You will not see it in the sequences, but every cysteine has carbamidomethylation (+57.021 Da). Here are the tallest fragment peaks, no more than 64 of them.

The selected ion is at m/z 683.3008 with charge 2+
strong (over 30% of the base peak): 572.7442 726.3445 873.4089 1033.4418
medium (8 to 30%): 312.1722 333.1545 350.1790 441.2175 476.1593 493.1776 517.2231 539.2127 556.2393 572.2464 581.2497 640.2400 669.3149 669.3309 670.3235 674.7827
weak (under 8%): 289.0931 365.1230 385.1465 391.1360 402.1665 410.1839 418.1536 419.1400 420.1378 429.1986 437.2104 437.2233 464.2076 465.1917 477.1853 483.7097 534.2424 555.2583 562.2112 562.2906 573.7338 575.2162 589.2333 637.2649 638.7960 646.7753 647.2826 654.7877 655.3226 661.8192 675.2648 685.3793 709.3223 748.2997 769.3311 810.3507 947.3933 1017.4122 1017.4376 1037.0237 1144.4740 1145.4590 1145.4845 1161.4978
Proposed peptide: GFQCFGLDEHR (0.99)
PTMs: only the fixed ones
Elemental formula: C59H84N18O18S
Mass error: -4.5 ppm
Explained intensity: 77%
Bonds covered: 9 of 10
Residues the ladder does not order: H10-R11
Annotation: 289.0931 [int. QC]; 312.1722 [y2]; 333.1545 [b3]; 365.1230 [int. CFG]; 437.2104 [y7^2]; 441.2175 [y3]; 476.1593 [b4-NH3]; 493.1776 [b4]; 517.2231 [y8^2]; 539.2127 [y4-NH3]; 556.2393 [y4]; 572.2464 [y9-H2O^2]; 572.7442 [y9-NH3^2]; 581.2497 [y9^2]; 640.2400 [b5]; 654.7877 [y10^2]; 669.3309 [y5]; 674.7827 [prec-NH3^2]; 709.3223 [y6-NH3]; 726.3445 [y6]; 810.3507 [b7]; 873.4089 [y7]; 1033.4418 [y8]; 1144.4740 [y9-NH3]; 1145.4845 [y9-NH3 isotope]; 1161.4978 [y9]

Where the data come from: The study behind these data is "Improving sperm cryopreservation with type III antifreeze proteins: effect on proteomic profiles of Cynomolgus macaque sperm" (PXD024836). Sample details: organism: Macaca fascicularis; material: sperm. Proteins were proteolysed with trypsin. Measurements were performed with timsTOF Pro as the instrument.